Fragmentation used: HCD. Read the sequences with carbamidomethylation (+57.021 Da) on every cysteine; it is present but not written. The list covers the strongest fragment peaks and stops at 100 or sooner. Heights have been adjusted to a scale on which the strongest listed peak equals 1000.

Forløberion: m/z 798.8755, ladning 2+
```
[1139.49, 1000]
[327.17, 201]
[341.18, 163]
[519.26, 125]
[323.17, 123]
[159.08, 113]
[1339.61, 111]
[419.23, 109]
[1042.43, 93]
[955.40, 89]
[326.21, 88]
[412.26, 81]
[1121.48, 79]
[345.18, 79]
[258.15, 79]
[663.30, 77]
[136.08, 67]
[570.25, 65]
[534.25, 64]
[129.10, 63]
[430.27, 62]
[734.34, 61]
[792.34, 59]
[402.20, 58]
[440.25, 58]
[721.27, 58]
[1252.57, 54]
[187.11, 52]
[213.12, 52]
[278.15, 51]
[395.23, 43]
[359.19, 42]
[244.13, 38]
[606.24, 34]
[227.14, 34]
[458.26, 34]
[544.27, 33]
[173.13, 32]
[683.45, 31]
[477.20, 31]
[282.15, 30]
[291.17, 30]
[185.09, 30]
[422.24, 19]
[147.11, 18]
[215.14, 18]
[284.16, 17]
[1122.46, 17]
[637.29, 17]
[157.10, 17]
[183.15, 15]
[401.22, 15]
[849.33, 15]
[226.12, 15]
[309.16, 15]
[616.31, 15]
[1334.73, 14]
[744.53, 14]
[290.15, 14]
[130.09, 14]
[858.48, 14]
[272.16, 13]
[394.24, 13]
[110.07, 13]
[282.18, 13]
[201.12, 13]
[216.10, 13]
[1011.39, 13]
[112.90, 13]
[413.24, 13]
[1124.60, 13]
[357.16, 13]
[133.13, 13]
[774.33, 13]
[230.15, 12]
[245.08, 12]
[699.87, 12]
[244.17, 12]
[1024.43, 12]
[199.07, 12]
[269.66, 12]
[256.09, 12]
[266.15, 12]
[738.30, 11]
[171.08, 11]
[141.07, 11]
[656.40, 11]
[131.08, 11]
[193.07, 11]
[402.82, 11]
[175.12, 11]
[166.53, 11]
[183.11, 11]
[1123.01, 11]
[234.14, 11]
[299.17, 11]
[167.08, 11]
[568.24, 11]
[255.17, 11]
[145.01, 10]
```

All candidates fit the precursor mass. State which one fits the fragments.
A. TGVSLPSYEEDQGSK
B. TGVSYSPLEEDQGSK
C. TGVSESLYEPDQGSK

A (TGVSLPSYEEDQGSK).

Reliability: 0.99
Peak annotations: 129.10 -> y1-H2O | 130.09 -> y1-NH3 | 131.08 -> a2 | 136.08 -> Imm-Y | 141.07 -> b2-H2O | 147.11 -> y1 | 157.10 -> internal GV | 159.08 -> b2 | 167.08 -> internal PS-H2O | 173.13 -> internal SL-CO | 183.11 -> internal SL-H2O | 185.09 -> internal PS | 187.11 -> internal VS | 201.12 -> internal SL | 226.12 -> internal GVS-H2O | 230.15 -> a3 | 234.14 -> y2 | 244.13 -> internal GVS | 245.08 -> internal ED | 258.15 -> b3 | 291.17 -> y3 | 327.17 -> b4-H2O | 345.18 -> b4 | 401.22 -> y4-H2O | 402.20 -> y4-NH3 | 419.23 -> y4 | 430.27 -> a5 | 440.25 -> b5-H2O | 458.26 -> b5 | 477.20 -> internal PSYE | 534.25 -> y5 | 570.25 -> y10^2+ | 606.24 -> internal PSYEE | 663.30 -> y6 | 721.27 -> internal PSYEED | 774.33 -> y7-H2O | 792.34 -> y7 | 955.40 -> y8 | 1024.43 -> y9-H2O | 1042.43 -> y9 | 1121.48 -> y10-H2O | 1122.46 -> y10-NH3 | 1139.49 -> y10 | 1252.57 -> y11 | 1339.61 -> y12